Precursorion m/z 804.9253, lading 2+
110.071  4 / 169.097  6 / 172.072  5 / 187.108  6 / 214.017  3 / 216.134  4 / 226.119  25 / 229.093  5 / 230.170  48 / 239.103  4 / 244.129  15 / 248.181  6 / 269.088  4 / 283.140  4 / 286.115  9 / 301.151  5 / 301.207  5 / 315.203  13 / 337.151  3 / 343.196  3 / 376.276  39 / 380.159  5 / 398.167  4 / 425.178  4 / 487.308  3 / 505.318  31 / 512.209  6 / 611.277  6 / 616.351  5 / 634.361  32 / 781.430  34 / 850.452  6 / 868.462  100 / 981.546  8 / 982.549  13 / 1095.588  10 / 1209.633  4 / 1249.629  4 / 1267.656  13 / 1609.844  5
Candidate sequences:
  VSGVGNNISFEEK(+229.16) [99%]
Modifications: a TMT 6/10/11-plex tag on K13; Molecular formula: C67[13C]4H114N17[15N]O24; Error: +0.2 ppm; Bond coverage: 11 of 12; Precursor neutral mass: 1607.836 Da
Identified fragments: 868.462: y5 | 230.170: whole tag | 376.276: y1 | 781.430: y4 | 634.361: y3 | 505.318: y2 | 226.119: b3-H2O | 244.129: b3 | 315.203: a4 | 1095.588: y7 | 286.115: internal-GNN | 981.546: y6 | 611.277: b7-NH3 | 850.452: y5-H2O | 187.108: b2 | 169.097: b2-H2O | 172.072: internal-GN | 616.351: y3-H2O | 229.093: internal-NN | 301.151: internal-SGVG | 1249.629: y9-NH3 | 216.134: a3 | 1209.633: y8 | 343.196: b4 | 487.308: y2-H2O

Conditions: Sample source (organism): Homo sapiens. Experimental condition: material: esophageal biopsy; multiplexed: Barrett's esophagus, paired adjacent normal and non-Barrett's control biopsies. Digestion protease: trypsin. Which instrument? Q Exactive HF-X. Peaks come from MaxQuant's processed lists, in which most multiply charged fragments are given as 1+.